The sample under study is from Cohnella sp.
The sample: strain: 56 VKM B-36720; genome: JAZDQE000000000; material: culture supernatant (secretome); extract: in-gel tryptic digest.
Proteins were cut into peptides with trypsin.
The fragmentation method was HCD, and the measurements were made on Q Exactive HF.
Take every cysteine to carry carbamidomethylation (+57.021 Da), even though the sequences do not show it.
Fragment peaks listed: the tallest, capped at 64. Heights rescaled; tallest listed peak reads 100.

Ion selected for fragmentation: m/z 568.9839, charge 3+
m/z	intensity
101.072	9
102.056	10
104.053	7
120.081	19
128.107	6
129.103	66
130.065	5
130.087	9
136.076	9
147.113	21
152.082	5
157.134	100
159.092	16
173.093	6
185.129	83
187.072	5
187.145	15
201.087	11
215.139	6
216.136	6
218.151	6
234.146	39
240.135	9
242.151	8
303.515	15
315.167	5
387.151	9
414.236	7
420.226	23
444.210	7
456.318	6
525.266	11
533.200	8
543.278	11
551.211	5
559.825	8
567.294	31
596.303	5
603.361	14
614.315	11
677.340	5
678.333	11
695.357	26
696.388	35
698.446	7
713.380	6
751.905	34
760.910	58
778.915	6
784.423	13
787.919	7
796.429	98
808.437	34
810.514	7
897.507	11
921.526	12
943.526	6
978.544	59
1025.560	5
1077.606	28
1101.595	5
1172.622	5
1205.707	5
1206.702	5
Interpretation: IAEGEKVGILQFWSK (confident, 99%)
Precursor mass error: +3.1 ppm
Backbone bonds with an ion: 13 of 14
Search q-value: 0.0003
Neutral mass: 1703.930 Da
Residues the ladder does not order: G4-E5
Peak assignments: 147.113 y1 +K, 234.146 y2 +S, 420.226 y3 +W, 567.294 y4 +F, 695.357 y5 +Q, 808.437 y6 +L, 921.526 y7 +I, 978.544 y8 +G, 1077.606 y9 +V, 1205.707 y10 +K, 603.361 y10++, 696.388 y12++ +GE, 760.910 y13++ +E, 796.429 y14++ +A, 185.129 b2 +IA, 784.423 b8, 897.507 b9 +I, 129.103 y1-H2O, 130.087 y1-NH3, 216.136 y2-H2O, 677.340 y5-H2O, 678.333 y5-NH3, 751.905 y13-H2O++, 787.919 y14-NH3++, 157.134 a2, 173.093 internal AE-CO, 187.072 internal EG, 201.087 internal AE, 242.151 internal LQ, 315.167 internal GEK, 387.151 internal AEGE, 414.236 internal GEKV, 444.210 internal EGEK, 101.072 imm Q, 102.056 imm E, 120.081 imm F, 159.092 imm W, 1206.702 y10 isotope